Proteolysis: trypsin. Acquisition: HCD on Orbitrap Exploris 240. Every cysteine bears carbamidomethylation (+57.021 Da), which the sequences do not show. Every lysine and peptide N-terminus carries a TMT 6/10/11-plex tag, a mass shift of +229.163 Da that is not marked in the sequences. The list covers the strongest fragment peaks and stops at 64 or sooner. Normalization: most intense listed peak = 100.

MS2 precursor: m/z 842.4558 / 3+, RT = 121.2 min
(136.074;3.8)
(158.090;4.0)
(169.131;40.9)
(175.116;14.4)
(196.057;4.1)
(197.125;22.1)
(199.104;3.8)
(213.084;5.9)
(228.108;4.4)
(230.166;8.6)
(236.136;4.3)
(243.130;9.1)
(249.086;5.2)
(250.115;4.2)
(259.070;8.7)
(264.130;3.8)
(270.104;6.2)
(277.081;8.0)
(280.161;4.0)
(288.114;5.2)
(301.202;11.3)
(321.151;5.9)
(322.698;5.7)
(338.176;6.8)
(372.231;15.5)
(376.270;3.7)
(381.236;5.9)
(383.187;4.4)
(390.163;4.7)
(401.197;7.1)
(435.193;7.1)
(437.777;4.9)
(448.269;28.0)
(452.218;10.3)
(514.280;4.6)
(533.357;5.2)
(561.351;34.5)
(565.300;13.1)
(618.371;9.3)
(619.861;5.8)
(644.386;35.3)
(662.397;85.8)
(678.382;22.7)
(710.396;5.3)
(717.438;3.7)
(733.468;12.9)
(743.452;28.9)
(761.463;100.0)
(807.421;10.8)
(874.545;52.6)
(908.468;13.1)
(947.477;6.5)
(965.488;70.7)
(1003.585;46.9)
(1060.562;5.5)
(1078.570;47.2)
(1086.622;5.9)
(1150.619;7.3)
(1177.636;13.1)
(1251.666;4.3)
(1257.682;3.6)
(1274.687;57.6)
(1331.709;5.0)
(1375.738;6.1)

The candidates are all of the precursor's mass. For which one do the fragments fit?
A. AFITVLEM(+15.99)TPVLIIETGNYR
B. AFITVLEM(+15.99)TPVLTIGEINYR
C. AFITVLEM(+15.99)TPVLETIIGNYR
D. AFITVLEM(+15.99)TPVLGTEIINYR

Answer: D

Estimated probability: 99%
Assigned peaks: y1 175.116 | y2 338.176 | y3 452.218 | y4 565.300 | y5 678.382 | y6 807.421 | y7 908.468 | y8 965.488 | y9 1078.570 | y10 1177.636 | y11 1274.687 | y12 1375.738 | b1 301.202 | b2 448.269 | b3 561.351 | b4 662.397 | b5 761.463 | b6 874.545 | b7 1003.585 | b8 1150.619 | b9 1251.666 | y1-NH3 158.090 | y2-NH3 321.151 | y3-NH3 435.193 | y8-H2O 947.477 | y9-H2O 1060.562 | b4-H2O 644.386 | b5-H2O 743.452 | b8-CH4SO 1086.622 | a3 533.357 | a5 733.468 | int PV-CO 169.131 | int PV 197.125 | int TP 199.104 | int LE 243.130 | int M(+15.99)T 249.086 | int EM(+15.99)-H2O 259.070 | int GTE-H2O 270.104 | int EM(+15.99) 277.081 | int GTE 288.114 | int LEM(+15.99) 390.163 | int LGTE 401.197 | Imm-Y 136.074 | tag ion 230.166